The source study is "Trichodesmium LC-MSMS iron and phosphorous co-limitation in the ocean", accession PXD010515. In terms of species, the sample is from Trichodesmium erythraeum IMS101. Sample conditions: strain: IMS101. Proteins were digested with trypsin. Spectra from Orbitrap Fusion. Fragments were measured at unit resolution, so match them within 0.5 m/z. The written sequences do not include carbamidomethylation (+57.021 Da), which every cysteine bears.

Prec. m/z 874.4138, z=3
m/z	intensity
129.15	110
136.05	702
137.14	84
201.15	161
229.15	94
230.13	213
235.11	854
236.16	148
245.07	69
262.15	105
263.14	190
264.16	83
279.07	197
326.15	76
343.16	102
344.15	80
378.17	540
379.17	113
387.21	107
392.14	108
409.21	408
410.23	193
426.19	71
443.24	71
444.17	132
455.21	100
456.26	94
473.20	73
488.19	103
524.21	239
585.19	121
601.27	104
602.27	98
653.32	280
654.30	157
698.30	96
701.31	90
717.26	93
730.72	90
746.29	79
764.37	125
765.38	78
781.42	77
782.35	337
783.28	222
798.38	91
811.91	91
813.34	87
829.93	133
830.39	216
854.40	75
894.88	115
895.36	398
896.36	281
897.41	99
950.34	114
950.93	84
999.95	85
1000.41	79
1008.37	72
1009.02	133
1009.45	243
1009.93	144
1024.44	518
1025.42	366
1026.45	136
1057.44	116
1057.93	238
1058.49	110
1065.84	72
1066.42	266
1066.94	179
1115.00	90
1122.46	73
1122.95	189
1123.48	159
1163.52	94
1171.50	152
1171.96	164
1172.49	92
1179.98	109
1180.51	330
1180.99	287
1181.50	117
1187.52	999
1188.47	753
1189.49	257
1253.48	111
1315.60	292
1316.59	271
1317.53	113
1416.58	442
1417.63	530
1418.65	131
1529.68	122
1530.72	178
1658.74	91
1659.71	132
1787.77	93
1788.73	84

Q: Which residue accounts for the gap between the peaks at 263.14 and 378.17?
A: The gap amounts to 115.03; the matching residue is aspartate (D) at residue mass 115.03.

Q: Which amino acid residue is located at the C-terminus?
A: Arginine, written R.

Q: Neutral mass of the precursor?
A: That works out to 2620.220 Da: (m/z − 1.00728) × 3.

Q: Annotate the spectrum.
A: y2 +SR = 262.15 | y3 +F = 409.21 | y4 +D = 524.21 | y5 +E = 653.32 | y6 +E = 782.35 | y7 +L = 895.36 | y8 +E = 1024.44 | y9 +Y = 1187.52 | y10 +K = 1315.60 | y11 +T = 1416.58 | y12 +I = 1529.68 | y13 +E = 1658.74 | y13++ = 830.39 | y14 +E = 1787.77 | y14++ = 894.88 | y16++ +TQ = 1009.45 | y17++ +N = 1065.84 | y18++ +L = 1122.46 | y19++ +D = 1179.98 | b2 +VY = 263.14 | b3 +D = 378.17 | b19++ = 1180.99 | a2 = 235.11 | y3-NH3 or y6++ = 392.14 | immonium Y = 136.05 | b3 isotope = 379.17 | y5 isotope = 654.30 | y6 isotope = 783.28 | y7 isotope = 896.36 | y8 isotope = 1025.42 | y9 isotope = 1188.47 | y10 isotope = 1316.59 | y14 isotope = 1788.73

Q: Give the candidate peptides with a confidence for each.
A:
1. VYDLNTQEEITKYELEEDFSR (confidence 99%)

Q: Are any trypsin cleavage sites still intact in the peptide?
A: 1, after K12.

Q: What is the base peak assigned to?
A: The ion at m/z 1187.52 is y9, corresponding to the last 9 residues (YELEEDFSR), charge 1+.